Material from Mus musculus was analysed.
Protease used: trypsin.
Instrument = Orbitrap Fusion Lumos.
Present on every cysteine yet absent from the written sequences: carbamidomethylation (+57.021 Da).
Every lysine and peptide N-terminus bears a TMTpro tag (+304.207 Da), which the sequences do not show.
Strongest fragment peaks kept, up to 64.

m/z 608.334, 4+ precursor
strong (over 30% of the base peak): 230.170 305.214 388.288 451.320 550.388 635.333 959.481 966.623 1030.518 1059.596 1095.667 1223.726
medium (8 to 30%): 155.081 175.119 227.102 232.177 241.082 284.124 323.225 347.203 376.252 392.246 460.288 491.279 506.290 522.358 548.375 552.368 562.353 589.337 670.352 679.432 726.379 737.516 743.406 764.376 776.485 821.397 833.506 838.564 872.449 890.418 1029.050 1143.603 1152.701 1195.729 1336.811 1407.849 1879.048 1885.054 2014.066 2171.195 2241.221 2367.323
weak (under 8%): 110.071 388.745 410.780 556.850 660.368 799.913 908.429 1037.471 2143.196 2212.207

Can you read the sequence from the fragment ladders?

The precursor at m/z 608.334, charge 4+, has a neutral mass of 2429.307 Da.

y fragments, read from the C-terminus, starting with one water and one proton (19.018):
y1 175.119: +156.101 = R
y3 347.203: +172.084 = a gap consistent with A + T
y4 460.288: +113.085 = L/I
y5 589.337: +129.049 = E
y6 660.368: +71.031 = A
How far from the last y ion to MH+? 1769.95 = a gap that this step does not resolve

b series from the N-terminal end, starting value H+ (1.007):
b1 737.516: +736.509 = K(+304.21) with the terminal +304.21
b2 838.564: +101.048 = T
b3 966.623: +128.059 = Q
b4 1095.667: +129.044 = E
b5 1223.726: +128.059 = Q
b6 1336.811: +113.085 = L/I
b7 1407.849: +71.038 = A

Joining the ladders at b 1407.849 and y 660.368: 363.10 = a gap that this step does not resolve

Together the steps give KTQEQLA<gap 363.10>AEL<gap 172.084>R, with each open stretch written as its mass. Mass does not tell L from I, so L stands for either.

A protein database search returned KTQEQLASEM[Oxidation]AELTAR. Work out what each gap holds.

363.10: SEM[Oxidation], 363.110 by calculation
172.084: TA, 172.085 by calculation
Whole peptide: calculated 2429.308 Da, measured 2429.307.

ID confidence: 99%
Interpreted peaks:
175.119 y1
305.214 cleaved tag
347.203 y3
410.780 b2-H2O++
460.288 y4
589.337 y5
660.368 y6
737.516 b1
743.406 y7-CH4SO
838.564 b2
872.449 y8-CH4SO
959.481 y9-CH4SO
966.623 b3
1030.518 y10-CH4SO
1095.667 b4
1143.603 y11-CH4SO
1195.729 a5
1223.726 b5
1336.811 b6
1407.849 b7